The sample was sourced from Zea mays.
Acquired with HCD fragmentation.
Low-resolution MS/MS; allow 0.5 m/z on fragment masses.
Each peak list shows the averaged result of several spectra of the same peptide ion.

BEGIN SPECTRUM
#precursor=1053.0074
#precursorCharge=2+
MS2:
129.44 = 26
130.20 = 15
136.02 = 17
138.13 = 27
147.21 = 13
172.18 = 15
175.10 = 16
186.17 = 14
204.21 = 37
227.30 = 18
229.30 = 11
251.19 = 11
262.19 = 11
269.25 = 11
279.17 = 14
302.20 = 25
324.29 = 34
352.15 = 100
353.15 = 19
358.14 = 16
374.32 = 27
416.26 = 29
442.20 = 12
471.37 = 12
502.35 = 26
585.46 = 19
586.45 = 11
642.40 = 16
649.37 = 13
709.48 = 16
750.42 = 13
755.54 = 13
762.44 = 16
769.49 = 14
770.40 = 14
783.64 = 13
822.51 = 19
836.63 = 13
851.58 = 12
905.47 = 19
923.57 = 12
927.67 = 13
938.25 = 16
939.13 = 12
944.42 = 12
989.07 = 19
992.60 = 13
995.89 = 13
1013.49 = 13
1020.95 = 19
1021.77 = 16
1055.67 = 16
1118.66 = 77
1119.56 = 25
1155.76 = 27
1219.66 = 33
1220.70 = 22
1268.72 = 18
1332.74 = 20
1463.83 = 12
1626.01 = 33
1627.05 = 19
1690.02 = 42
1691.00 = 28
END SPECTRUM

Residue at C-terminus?
That is lysine (K).

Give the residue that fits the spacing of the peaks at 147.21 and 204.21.
The spacing comes out at 57.00. That corresponds to glycine (G), residue mass 57.02.

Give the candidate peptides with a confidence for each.
GGPGM[+15.9949]PEMLTPTSAIM[+15.9949]GAGLGK (confident, 99%)

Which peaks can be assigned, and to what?
147.21 y1, 186.17 y2-H2O, 204.21 y2, 251.19 b4-H2O, 269.25 b4, 374.32 y4, 416.26 b5, 502.35 y6, 642.40 b7, 649.37 y7, 762.44 y8, 836.63 y17-H2O++, 1118.66 y12, 1119.56 y12 isotope, 1219.66 y13, 1220.70 y13 isotope, 1332.74 y14, 1463.83 y15, 1690.02 y17, 1691.00 y17 isotope

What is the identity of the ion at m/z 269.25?
That's b4 at m/z 269.25, in other words the first 4 residues (GGPG), charge 1+.

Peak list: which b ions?
b4, b5 and b7.

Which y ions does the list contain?
y1, y2, y4, y6, y7, y8, y12, y13, y14, y15 and y17.